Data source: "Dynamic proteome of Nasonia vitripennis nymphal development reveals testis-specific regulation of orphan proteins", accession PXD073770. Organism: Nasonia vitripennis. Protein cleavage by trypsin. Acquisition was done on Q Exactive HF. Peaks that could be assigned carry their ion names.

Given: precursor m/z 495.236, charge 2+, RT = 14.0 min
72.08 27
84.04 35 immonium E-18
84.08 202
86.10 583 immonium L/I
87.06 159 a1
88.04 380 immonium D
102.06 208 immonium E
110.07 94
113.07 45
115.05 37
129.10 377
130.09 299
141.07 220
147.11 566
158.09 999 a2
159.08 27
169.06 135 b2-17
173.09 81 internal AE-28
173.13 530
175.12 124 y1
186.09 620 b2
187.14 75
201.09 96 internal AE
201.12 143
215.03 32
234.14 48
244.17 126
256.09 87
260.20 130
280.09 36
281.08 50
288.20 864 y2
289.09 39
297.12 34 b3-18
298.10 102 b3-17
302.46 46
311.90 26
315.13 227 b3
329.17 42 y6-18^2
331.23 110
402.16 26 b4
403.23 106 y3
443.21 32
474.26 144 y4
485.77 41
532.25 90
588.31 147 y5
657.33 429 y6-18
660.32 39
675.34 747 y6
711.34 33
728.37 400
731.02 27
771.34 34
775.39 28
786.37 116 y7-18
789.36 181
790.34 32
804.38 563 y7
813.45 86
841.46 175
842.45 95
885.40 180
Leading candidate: NAESNADLR 99%
Mods: none; Molecular formula: C38H64N14O17; Calculated monoisotopic mass: 988.4574 Da; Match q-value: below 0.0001; Species: Nasonia vitripennis; Order not shown by the fragments: N1-A2